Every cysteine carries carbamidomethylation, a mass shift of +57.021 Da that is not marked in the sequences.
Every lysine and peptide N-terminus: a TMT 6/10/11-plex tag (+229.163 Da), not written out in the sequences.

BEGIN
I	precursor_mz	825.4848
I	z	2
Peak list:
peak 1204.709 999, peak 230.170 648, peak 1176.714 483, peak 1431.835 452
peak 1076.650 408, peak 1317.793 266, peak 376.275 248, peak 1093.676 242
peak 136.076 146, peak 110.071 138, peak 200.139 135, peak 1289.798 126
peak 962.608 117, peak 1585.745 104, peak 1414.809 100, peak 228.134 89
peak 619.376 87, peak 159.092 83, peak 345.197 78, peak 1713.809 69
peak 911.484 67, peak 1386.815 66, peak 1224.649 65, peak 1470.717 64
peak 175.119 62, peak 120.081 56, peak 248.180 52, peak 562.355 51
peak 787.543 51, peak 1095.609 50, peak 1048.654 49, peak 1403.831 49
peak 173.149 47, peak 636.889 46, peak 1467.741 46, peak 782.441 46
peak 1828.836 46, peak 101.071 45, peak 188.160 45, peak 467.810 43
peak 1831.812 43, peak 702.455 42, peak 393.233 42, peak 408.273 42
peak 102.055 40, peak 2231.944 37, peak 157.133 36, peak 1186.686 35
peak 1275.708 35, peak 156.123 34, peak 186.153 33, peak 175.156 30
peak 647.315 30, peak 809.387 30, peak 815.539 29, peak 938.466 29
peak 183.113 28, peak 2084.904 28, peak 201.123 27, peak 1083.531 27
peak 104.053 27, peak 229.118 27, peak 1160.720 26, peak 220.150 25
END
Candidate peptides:
1. DKLFNQINIS | 0.99
Precursor mass error: -0.2 ppm; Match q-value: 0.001; Protein: COP9 signalosome complex subunit 5 (COPS5, Q92905); Neutral mass: 1648.955 Da; Residues whose order the peaks leave open: I9-S10
Fragment annotation: [(345.197, "b1"), (702.455, "b2"), (815.539, "b3"), (962.608, "b4"), (1076.650, "b5"), (1204.709, "b6"), (1317.793, "b7"), (1431.835, "b8"), (201.123, "y2-H2O"), (1414.809, "b8-NH3"), (787.543, "a3"), (1048.654, "a5"), (1176.714, "a6"), (1289.798, "a7"), (101.071, "imm(Q)"), (120.081, "imm(F)"), (230.170, "whole tag")]

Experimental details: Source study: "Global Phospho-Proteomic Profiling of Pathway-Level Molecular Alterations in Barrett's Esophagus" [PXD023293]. Sampled organism(s): Homo sapiens. The sample: material: esophageal biopsy; multiplexed: Barrett's esophagus, paired adjacent normal and non-Barrett's control biopsies. Proteins were subjected to digestion with trypsin. Instrument for these spectra: Q Exactive HF-X. Fragment peaks have been charge-reduced to 1+ wherever their charge could be determined.